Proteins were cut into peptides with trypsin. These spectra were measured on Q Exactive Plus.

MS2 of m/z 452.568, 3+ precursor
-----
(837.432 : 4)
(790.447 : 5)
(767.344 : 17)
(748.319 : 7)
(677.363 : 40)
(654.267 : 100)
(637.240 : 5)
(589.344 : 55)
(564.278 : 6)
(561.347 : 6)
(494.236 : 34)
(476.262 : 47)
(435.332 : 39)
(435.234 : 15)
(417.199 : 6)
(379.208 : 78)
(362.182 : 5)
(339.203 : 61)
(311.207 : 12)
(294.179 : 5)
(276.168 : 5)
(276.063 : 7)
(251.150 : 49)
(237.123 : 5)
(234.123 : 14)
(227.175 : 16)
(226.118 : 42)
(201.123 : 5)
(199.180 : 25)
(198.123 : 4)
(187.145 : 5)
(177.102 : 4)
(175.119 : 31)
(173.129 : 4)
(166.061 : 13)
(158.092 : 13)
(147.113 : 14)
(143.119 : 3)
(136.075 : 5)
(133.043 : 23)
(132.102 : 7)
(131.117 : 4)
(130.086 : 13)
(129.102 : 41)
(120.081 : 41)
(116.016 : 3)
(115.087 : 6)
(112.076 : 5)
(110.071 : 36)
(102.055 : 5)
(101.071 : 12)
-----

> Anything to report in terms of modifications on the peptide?
Yes. To be listed: carbamidomethylation on C7.

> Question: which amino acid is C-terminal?
Arginine (R)

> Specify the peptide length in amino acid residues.
The peptide has 11 residues.

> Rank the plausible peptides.
IHPQIIC(+57.02)DGFR [very high]

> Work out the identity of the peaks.
101.071 -> immonium Q, 110.071 -> immonium H, 120.081 -> immonium F, 133.043 -> immonium C(cam), 158.092 -> y1-17, 175.119 -> y1, 198.123 -> int PQ-28, 199.180 -> int II-28, 226.118 -> int PQ, 227.175 -> int II, 251.150 -> b2, 276.063 -> int C(+57.02)D, 339.203 -> int PQI, 362.182 -> y3-17, 379.208 -> y3, 476.262 -> b4, 494.236 -> y4, 561.347 -> a5, 589.344 -> b5, 637.240 -> y5-17, 654.267 -> y5, 767.344 -> y6

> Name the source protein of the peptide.
CCT-beta (PBANKA_0405200, A0A509AFC2), residues 123 to 133.

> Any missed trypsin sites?
Missed cleavages: none.